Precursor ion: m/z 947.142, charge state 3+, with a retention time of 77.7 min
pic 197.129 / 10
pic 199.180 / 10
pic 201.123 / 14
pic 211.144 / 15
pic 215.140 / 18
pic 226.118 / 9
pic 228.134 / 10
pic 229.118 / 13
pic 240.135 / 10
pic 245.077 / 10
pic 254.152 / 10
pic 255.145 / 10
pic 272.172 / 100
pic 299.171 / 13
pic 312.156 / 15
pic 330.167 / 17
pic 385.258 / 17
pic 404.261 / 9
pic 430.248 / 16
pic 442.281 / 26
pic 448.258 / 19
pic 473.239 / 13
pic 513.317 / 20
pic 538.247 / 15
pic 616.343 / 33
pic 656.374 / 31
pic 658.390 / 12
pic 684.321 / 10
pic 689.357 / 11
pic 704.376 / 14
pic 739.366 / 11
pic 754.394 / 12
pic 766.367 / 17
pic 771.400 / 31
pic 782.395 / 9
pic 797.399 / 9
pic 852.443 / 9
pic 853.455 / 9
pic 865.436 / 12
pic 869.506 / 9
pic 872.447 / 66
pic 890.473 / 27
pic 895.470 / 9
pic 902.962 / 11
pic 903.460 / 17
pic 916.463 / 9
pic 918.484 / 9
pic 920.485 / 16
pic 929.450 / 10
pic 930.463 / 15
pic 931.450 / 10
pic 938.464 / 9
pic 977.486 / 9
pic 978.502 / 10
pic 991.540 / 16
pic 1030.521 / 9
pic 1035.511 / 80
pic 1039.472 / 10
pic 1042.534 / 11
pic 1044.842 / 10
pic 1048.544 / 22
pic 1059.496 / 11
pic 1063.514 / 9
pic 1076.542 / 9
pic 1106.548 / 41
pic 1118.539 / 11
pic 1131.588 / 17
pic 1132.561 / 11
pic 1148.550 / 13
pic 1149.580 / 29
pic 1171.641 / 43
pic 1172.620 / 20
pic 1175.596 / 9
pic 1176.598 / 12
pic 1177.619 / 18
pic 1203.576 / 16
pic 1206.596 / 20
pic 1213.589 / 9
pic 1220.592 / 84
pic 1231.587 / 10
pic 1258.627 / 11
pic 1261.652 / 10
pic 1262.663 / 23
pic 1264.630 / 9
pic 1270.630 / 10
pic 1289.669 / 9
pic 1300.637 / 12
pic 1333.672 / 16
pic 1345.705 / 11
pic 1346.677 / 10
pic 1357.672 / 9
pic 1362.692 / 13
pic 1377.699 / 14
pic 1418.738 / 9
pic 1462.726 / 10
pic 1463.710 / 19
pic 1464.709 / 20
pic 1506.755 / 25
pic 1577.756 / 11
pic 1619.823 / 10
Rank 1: KFATPIFDGATLDEINAYTDE[+14.0157]AGIPR (0.90)
Monoisotopic mass: 2838.4076 Da
Explained intensity: 57%
Cleavages seen: 18 of 25
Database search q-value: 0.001
Precursor neutral mass: 2838.404 Da
Order not shown by the fragments: K1-T4, P5-I6, F7-D8, G9-A10, P25-R26
Identified fragments: int TL-H2O = 197.129, int LD-CO = 201.123, int PI = 211.144, int TL = 215.140, int IN = 228.134, int LD = 229.118, int DE = 245.077, y2-NH3 = 255.145, y2 = 272.172, int INA = 299.171, int TLD-H2O = 312.156, int TLD = 330.167, y3 = 385.258, b4-H2O = 430.248, y4 = 442.281, b4 = 448.258, int PIFD = 473.239, y5 = 513.317, y6 = 656.374, b6 = 658.390, b13++ = 689.357, y7 = 771.400, y8 = 872.447, b17++ = 902.962, b8-NH3 = 903.460, b8 = 920.485, b10-H2O = 1030.521, y9 = 1035.511, b10 = 1048.544, y10 = 1106.548, b11-H2O = 1131.588, b11-NH3 = 1132.561, b11 = 1149.580, y11-NH3 = 1203.576, y11 = 1220.592, b12 = 1262.663, y12 = 1333.672, b13 = 1377.699, y13 = 1462.726, b14 = 1506.755, y14 = 1577.756, b15 = 1619.823

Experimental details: The biological material was derived from Maribacter sp. MAR_2009_72. The study asks how particle-associated Maribacter strains degrade laminarin without a canonical polysaccharide utilization locus. Maribacter sp. MAR_2009_72 was grown on limiting casamino acids alone or with added laminarin, glucose or galactose, in triplicate cultures, and whole-cell proteomes were compared. Recorded for this sample: strain: MAR_2009_72 (DSM 29384); material: cells; medium: HaHa_100V with 0.3 g/L casamino acids; treatment: galactose; dose: 2 g/L; time: harvest at OD600 0.25. Protease used: trypsin. Acquisition details: instrument Q Exactive HF, fragmentation HCD.